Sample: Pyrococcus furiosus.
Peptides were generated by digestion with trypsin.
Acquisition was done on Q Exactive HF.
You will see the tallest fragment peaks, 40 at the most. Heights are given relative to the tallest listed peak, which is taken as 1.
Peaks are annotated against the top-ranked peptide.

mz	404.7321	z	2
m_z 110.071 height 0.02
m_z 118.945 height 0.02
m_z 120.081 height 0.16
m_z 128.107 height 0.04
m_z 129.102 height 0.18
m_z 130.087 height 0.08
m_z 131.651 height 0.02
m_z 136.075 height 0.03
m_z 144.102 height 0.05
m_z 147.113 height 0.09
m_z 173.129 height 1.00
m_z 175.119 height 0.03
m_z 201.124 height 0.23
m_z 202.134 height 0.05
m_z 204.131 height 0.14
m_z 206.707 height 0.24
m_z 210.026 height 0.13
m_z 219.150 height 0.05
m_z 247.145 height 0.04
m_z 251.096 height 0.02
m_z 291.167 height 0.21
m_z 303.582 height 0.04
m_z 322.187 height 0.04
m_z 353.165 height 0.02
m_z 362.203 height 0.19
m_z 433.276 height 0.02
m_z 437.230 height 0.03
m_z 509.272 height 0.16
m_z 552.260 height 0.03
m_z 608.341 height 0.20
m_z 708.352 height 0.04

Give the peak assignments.
y1+ 147.11, y2+ 204.13, y3+ 291.17, y4+ 362.20, y5+ 509.27, y6+ 608.34, b2+ 201.12, y1-H2O+ 129.10, y1-NH3+ 130.09, a2+ 173.13, int. VF-CO 219.15, int. VF 247.15, Imm-F 120.08

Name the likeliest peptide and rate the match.
SIVFASGK
How sure: 99%
Other contenders: none found

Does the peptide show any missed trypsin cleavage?
No.

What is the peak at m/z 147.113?
Peak m/z 147.113 -> y1+: the last residue (K), charge 1+.

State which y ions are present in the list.
y1, y2, y3, y4, y5 and y6.

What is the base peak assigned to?
The ion a2+ gives the peak at m/z 173.129; it corresponds to the first 2 residues (SI), charge 1+, minus CO.